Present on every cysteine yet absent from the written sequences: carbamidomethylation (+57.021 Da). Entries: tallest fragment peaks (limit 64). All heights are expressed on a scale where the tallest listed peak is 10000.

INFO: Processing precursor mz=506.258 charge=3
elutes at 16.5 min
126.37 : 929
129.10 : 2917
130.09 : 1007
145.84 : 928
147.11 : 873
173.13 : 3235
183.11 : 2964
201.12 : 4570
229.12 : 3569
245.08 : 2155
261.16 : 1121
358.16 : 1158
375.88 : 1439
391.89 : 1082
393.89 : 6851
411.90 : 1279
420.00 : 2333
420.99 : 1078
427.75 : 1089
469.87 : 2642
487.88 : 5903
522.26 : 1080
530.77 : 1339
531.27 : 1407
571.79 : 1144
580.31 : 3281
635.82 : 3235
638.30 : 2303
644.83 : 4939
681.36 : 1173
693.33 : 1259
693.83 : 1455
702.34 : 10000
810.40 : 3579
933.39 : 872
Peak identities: y(1) at 147.11, y(2) at 261.16, y(9)^2 at 530.77, y(10)^2 at 580.31, y(11)^2 at 644.83, y(12)^2 at 702.34, b(2) at 229.12, b(3) at 358.16, y(1)-18 at 129.10, y(1)-17 at 130.09, y(9)-17^2 at 522.26, y(10)-17^2 at 571.79, y(11)-18^2 at 635.82, y(12)-18^2 at 693.33, y(12)-17^2 at 693.83, a(2) at 201.12, internal-DE at 245.08, y(9)^2 iso1 at 531.27
Shortlist:
#1 LDEVEEERKGANK 99%
Mods: none; Elemental formula: C62H105N19O25; Neutral mass: 1515.752 Da

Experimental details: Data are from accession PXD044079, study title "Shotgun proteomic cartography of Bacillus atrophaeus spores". Derived from Bacillus atrophaeus ATCC 9372. Experimental condition: strain: ATCC 9372; material: spores; extract: SDS-PAGE single band, trypsin digest. Proteins were subjected to digestion with trypsin. Measured on Q Exactive HF.